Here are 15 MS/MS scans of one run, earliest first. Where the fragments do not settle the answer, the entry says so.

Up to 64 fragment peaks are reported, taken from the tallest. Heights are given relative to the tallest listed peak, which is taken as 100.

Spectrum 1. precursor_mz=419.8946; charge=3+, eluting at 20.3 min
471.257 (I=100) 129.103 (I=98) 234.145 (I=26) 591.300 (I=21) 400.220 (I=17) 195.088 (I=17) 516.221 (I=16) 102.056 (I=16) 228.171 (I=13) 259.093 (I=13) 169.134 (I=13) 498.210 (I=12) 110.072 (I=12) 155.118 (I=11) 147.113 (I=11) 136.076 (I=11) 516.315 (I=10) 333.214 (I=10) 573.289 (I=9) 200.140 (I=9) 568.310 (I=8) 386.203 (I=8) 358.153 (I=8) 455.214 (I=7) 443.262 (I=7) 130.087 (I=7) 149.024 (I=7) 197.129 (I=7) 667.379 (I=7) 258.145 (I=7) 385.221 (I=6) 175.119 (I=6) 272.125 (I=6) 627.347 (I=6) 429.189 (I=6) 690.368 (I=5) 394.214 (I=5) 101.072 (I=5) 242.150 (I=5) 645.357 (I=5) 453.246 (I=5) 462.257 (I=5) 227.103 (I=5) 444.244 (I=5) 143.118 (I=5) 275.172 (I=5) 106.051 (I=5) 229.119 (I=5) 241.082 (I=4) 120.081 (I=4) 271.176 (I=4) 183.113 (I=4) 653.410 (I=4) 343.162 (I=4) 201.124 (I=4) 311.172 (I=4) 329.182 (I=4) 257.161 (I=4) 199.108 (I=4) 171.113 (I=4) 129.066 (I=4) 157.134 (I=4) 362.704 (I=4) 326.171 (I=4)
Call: KAEAAPVEEVKS (very high)
Chemical formula: C54H92N14O20
Fragment annotation:
106.051	y1
234.145	y2
333.214	y3
462.257	y4
591.300	y5
690.368	y6
394.214	y7^2+
200.140	b2
329.182	b3
400.220	b4
471.257	b5
568.310	b6
667.379	b7
444.244	y4-H2O
573.289	y5-H2O
183.113	b2-NH3
311.172	b3-H2O
453.246	b5-H2O
443.262	a5
272.125	int. AEA
326.171	int. PVE
343.162	int. AEAA
455.214	int. PVEE
102.056	imm E

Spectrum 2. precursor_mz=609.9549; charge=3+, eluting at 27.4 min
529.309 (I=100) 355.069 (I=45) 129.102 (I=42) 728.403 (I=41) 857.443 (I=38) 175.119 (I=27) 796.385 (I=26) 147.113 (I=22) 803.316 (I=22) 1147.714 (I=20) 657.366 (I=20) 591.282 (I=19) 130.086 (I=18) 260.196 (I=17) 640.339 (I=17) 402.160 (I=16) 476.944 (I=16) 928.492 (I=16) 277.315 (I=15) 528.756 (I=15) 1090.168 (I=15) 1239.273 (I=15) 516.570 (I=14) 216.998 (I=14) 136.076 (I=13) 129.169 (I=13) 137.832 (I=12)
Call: M[+15.9949]M[+15.9949]VGHTNPAEAQPGTVR (high)
Chemical formula: C74H122N24O26S2
Fragment annotation:
175.119	y1
529.309	y5
657.366	y6
728.403	y7
857.443	y8
803.316	b7
402.160	b7^2+
640.339	y6-NH3

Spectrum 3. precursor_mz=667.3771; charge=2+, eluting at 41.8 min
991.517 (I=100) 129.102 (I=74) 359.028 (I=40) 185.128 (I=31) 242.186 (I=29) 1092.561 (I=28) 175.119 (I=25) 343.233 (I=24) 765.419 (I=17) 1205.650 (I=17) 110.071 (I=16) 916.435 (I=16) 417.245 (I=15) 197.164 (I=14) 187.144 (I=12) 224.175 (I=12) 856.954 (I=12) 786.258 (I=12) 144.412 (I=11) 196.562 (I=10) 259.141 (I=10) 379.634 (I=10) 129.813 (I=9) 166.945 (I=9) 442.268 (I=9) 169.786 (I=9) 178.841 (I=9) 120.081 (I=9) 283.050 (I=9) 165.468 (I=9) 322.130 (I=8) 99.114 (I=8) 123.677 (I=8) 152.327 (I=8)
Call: KLTPEQYVVTR (very high)
Chemical formula: C60H100N16O18
Fragment annotation:
175.119	y1
765.419	y6
991.517	y8
1092.561	y9
1205.650	y10
242.186	b2
343.233	b3
259.141	y2-NH3
224.175	b2-H2O

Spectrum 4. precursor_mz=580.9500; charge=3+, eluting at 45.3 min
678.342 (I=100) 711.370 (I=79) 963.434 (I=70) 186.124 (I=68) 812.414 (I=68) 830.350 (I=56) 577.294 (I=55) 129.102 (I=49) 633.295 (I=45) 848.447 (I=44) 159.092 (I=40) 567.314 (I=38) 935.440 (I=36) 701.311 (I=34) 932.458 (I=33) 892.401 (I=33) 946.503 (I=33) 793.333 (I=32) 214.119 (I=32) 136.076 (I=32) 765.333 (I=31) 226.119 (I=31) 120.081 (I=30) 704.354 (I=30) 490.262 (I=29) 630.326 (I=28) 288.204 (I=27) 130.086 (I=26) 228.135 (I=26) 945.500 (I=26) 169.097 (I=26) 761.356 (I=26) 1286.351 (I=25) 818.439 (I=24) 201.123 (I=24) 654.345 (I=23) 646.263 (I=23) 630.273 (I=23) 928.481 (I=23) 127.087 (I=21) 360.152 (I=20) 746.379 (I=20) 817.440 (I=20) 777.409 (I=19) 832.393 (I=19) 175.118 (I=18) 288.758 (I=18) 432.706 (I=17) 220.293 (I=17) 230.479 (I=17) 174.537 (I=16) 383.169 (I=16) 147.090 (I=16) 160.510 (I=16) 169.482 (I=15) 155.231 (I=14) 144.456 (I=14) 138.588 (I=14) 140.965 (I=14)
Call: DKEGEAAEVTGSSGYLK (high)
Chemical formula: C73H117N19O30
Fragment annotation:
567.314	y5
654.345	y6
711.370	y7
812.414	y8
630.273	b6
701.311	b7
830.350	b8
129.102	y1-H2O
130.086	y1-NH3
226.119	b2-H2O
136.076	imm Y

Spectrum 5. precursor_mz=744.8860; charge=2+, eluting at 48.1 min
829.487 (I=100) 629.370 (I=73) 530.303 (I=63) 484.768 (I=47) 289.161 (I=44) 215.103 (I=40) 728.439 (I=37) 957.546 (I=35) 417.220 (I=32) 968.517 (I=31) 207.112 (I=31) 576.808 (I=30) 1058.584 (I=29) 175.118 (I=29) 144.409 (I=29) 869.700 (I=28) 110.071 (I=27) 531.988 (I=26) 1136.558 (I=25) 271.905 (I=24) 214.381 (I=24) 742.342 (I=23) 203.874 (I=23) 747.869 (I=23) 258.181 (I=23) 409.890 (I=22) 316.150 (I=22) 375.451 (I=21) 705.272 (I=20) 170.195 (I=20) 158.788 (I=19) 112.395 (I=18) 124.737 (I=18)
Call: VDTDTQTVVLQGGR (very high)
Chemical formula: C61H105N19O24
Fragment annotation:
175.118	y1
289.161	y3
417.220	y4
530.303	y5
629.370	y6
728.439	y7
829.487	y8
957.546	y9
1058.584	y10
215.103	b2
316.150	b3

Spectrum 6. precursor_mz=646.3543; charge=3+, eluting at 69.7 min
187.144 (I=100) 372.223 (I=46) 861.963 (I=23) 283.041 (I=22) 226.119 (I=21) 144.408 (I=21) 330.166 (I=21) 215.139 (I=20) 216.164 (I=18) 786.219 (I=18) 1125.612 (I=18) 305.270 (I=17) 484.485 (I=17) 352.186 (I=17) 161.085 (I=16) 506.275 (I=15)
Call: TLDLQQIRPDVGTQPQK (high)
Chemical formula: C83H141N25O28
Fragment annotation:
372.223	y3
1125.612	y10
861.963	y15^2+
215.139	b2
330.166	b3
187.144	a2
226.119	int. QP

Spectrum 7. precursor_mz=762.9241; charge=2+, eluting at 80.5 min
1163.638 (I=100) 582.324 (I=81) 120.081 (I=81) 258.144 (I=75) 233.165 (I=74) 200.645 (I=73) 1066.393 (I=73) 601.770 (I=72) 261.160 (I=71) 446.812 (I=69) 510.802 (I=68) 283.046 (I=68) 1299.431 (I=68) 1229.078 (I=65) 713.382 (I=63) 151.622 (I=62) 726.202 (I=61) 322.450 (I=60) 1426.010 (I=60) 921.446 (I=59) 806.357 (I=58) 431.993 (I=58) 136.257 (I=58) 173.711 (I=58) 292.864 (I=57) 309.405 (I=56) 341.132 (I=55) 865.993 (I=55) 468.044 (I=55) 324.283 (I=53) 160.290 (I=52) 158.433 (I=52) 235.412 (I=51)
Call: IFTPLLHQVEAEK (low)
Fragment annotation:
1163.638	y10
582.324	y10^2+
261.160	b2
258.144	y2-H2O
233.165	a2
120.081	imm F

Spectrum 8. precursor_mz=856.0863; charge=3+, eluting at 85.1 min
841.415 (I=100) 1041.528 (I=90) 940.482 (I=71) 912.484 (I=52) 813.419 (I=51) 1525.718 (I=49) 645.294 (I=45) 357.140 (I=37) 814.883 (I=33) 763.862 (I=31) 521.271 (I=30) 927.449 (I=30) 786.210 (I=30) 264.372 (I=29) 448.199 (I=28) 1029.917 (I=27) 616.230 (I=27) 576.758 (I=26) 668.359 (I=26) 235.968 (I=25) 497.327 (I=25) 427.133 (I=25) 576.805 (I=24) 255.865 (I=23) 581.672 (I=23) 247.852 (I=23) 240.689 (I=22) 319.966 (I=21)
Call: RSQSEGPVVTPSGDIEMQTFSVSK (high)
Chemical formula: C108H176N30O40S
Fragment annotation:
668.359	y6
927.449	y8
1525.718	y14
645.294	b6
841.415	b8
940.482	b9
1041.528	b10
521.271	b10^2+
813.419	a8
912.484	a9
357.140	int. PSGD

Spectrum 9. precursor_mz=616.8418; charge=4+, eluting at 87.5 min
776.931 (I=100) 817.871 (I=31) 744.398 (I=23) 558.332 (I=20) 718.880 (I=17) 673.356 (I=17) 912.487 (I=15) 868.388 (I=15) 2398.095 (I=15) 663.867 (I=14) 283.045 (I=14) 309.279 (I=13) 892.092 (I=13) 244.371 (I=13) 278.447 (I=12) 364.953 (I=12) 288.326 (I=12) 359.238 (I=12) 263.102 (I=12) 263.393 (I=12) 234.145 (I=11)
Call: VQLRPTLRPAASFDPAADAQALR (low)
Fragment annotation:
359.238	y3
558.332	y5
673.356	y6
744.398	y7
912.487	y9
776.931	b14^2+
263.102	int. FD

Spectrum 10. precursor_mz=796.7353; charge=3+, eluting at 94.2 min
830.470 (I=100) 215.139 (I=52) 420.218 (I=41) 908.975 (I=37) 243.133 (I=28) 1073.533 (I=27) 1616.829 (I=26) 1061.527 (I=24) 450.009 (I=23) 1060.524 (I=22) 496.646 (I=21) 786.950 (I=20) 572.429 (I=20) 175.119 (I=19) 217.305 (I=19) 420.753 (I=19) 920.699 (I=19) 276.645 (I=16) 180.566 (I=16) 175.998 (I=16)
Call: ELVDDSINNVTKDDPSLITSGR (high)
Chemical formula: C99H166N28O40
Fragment annotation:
175.119	y1
420.218	y4
830.470	y8
1060.524	y10
1616.829	y15
908.975	y17^2+
1073.533	y20^2+
243.133	b2
215.139	a2
1061.527	y10 13C

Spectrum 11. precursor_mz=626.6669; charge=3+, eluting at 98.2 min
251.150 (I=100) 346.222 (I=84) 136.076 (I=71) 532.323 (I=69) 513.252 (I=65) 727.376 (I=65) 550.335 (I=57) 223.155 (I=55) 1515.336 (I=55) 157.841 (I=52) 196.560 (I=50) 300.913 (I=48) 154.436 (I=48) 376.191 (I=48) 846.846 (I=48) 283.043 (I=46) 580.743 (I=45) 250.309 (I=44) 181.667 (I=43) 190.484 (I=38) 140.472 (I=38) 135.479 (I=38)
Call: HLLSVPFEDLTIHSGGR (high)
Chemical formula: C84H132N24O25
Fragment annotation:
376.191	y4
513.252	y5
727.376	y7
251.150	b2
550.335	b5
346.222	b3-H2O
532.323	b5-H2O
223.155	a2

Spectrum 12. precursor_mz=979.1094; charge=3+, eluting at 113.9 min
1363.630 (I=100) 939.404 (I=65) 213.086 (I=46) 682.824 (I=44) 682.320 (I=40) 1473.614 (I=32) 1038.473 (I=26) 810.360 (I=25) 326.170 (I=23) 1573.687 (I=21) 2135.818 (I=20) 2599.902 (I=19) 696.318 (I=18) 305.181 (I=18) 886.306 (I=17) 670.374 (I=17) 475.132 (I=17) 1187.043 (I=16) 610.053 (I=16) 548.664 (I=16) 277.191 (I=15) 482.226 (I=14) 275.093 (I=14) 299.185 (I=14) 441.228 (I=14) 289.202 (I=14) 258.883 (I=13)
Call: AVKEEIAEEEDDDVPDLVENFDEASK (high)
Chemical formula: C124H191N29O53
Fragment annotation:
305.181	y3
696.318	y6
810.360	y7
939.404	y8
1038.473	y9
1363.630	y12
682.320	y12^2+
670.374	b6
1473.614	b13
213.086	int. PD
326.170	int. PDL
475.132	int. EDDD
682.824	y12^2+ 13C

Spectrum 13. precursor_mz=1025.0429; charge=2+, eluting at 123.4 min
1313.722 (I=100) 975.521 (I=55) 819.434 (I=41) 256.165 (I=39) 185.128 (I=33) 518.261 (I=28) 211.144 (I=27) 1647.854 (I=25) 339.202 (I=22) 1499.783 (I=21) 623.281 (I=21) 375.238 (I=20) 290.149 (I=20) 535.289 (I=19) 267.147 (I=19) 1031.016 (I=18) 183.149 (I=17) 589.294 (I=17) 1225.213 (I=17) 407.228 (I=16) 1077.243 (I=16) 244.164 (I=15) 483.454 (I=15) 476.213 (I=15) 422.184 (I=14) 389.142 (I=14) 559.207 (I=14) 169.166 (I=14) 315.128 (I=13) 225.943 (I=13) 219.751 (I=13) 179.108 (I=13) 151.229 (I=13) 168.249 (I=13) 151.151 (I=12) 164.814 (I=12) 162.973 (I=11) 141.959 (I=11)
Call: IAAFFGEPIQGVGGAVQYPK (high)
Chemical formula: C97H145N23O26
Fragment annotation:
244.164	y2
407.228	y3
535.289	y4
819.434	y8
975.521	y10
1313.722	y13
1499.783	y15
185.128	b2
256.165	b3
518.261	y4-NH3
183.149	int. PI-CO
211.144	int. PI
290.149	int. AAF
339.202	int. PIQ

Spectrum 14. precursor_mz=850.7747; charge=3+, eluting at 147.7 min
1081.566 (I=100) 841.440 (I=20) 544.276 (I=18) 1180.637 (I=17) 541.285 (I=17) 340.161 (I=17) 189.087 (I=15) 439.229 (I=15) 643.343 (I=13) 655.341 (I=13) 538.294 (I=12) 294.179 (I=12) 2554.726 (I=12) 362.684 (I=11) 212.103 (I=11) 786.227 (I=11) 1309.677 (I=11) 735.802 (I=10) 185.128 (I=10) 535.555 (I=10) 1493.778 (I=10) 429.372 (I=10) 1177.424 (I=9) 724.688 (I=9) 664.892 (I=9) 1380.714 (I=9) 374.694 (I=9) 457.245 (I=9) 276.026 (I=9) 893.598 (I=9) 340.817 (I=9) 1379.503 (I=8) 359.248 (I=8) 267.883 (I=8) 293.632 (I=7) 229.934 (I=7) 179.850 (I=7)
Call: DTPSSALAQSVLAEVPNQVVSYFK (high)
Chemical formula: C114H180N28O38
Fragment annotation:
294.179	y2
457.245	y3
544.276	y4
643.343	y5
1081.566	y9
541.285	y9^2+
1180.637	y10
1309.677	y11
655.341	y11^2+
1380.714	y12
1493.778	y13
189.087	a2
185.128	int. AL
212.103	int. PN
340.161	int. PNQ
439.229	int. VPNQ
538.294	int. PNQVV

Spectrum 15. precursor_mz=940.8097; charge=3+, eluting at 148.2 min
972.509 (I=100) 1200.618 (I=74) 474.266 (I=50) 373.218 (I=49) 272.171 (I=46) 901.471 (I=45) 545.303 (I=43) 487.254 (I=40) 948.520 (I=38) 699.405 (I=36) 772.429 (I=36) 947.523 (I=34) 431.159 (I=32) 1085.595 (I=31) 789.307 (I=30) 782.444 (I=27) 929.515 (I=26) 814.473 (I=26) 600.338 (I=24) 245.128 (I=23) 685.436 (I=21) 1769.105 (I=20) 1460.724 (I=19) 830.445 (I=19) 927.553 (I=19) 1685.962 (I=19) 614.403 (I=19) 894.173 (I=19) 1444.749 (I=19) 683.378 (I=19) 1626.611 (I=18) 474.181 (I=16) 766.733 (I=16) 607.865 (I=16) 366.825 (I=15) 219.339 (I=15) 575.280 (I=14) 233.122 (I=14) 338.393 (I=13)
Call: VPFLEITFPSMDSGVDLAENLATTPR (high)
Chemical formula: C126H198N30O41S
Fragment annotation:
272.171	y2
373.218	y3
474.266	y4
545.303	y5
772.429	y7
901.471	y8
972.509	y9
1085.595	y10
1200.618	y11
699.405	b6
947.523	b8
782.444	b7-H2O
929.515	b8-H2O
245.128	int. PF
431.159	int. PSMD
487.254	int. PFLE
600.338	int. PFLEI
948.520	b8 13C

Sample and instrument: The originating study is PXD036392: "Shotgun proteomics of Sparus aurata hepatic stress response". The sample derives from Sparus aurata. Experimental condition: material: liver; trial: overcrowding; time: 54 days. Cleavage enzyme: trypsin. Instrument | Q Exactive.